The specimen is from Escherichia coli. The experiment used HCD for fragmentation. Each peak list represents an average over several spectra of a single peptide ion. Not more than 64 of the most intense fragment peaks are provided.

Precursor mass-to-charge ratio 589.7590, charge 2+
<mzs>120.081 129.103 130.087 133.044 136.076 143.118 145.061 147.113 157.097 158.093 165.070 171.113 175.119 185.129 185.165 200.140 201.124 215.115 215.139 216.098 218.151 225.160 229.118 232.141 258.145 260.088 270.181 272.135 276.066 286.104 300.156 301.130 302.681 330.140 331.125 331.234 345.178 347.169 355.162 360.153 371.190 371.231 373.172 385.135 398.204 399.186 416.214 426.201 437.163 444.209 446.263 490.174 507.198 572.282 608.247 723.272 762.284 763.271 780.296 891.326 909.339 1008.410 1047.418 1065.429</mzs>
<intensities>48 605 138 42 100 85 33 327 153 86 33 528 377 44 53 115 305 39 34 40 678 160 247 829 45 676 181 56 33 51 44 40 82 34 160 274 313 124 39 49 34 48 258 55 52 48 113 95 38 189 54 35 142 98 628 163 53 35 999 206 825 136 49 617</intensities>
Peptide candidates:
1. IGVEGDTC(cam)DGR (prob. 0.99)
Elemental formula: C45H75N15O20S; Calculated mass: 1177.5034 Da; Explained intensity: 62%
Marked peaks: internal GV-CO at 129.103, imm C(cam) at 133.044, a2 at 143.118, internal GV at 157.097, y1-NH3 at 158.093, b2 at 171.113, y1 at 175.119, internal VE-CO at 201.124, y2-NH3 at 215.115, internal VE at 229.118, y2 at 232.141, b3 at 270.181, internal C(cam)D at 276.066, y3-NH3 at 330.140, y3 at 347.169, y4-NH3 at 490.174, y4 at 507.198, y5 at 608.247, y6 at 723.272, y7-H2O at 762.284, y7-NH3 at 763.271, y7 at 780.296, y8-H2O at 891.326, y8 at 909.339, y9 at 1008.410, y10-H2O at 1047.418, y10 at 1065.429